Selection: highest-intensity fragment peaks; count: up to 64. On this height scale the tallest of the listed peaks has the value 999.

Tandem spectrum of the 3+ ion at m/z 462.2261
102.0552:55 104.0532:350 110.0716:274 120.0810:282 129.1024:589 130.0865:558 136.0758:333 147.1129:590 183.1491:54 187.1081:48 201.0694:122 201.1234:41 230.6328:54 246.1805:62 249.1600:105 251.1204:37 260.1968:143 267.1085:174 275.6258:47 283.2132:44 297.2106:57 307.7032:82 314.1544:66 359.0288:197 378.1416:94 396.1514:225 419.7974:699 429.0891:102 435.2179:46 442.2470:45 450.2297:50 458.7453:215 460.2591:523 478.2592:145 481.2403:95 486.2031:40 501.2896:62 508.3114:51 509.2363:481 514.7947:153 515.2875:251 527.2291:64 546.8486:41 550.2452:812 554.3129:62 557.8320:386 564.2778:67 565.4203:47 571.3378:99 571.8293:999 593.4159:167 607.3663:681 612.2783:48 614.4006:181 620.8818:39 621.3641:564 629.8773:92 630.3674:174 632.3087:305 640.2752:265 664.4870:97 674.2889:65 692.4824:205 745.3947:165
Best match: HEELMLGDPCLK
Confidence: almost certain
PTMs: none
Theoretical neutral mass: 1383.6527 Da
Cleavages seen: 8 of 11
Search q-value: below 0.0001
Protein: Bifunctional glutamate/proline--tRNA ligase (Eprs1, Q8CGC7)
Location: 651-662
Protein's organism: Mus musculus
Measured neutral mass: 1383.656 Da
Order not shown by the fragments: H1-E2, G7-D8, P9-C10
Ions assigned: 102.0552 Imm-E | 104.0532 Imm-M | 110.0716 Imm-H | 129.1024 y1-H2O | 130.0865 y1-NH3 | 147.1129 y1 | 230.6328 y4++ | 260.1968 y2 | 267.1085 b2 | 314.1544 internal PCL | 378.1416 b3-H2O | 396.1514 b3 | 442.2470 y4-H2O | 460.2591 y4 | 481.2403 a4 | 509.2363 b4 | 612.2783 a5 | 632.3087 y6 | 640.2752 b5 | 745.3947 y7

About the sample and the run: Sampled organism(s): Mus musculus. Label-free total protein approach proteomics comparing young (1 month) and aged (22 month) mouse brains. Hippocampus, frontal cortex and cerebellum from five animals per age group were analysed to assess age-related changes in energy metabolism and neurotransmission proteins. Sample conditions: strain: C57BL/10J; extract: SDS lysate, MED FASP LysC and trypsin digest. Digestion enzyme: trypsin. Instrument: Q Exactive HF, HCD.